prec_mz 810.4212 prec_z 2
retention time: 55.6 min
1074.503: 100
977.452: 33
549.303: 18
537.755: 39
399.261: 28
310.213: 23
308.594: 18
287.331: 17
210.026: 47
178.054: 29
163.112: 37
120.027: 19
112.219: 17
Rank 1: LTLAFPPDTDTPGFK
Confidence in the match: good, 90%
Mods: none | Chemical formula: C76H114N16O23 | Theoretical neutral mass: 1618.8243 Da | Precursor error: +2.2 ppm | Share of listed intensity explained: 57% | Bonds covered: 4 of 14 | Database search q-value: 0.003 | Measured neutral mass: 1618.828 Da | Order taken from the database: L1-A4, P7-D10, T11-K15
Labelled peaks:
y5+ 549.303
y9+ 977.452
y10+ 1074.503
y10++ 537.755
b4+ 399.261
b3-H2O+ 310.213

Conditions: The digestion used trypsin. Run on Q Exactive, fragmented with HCD.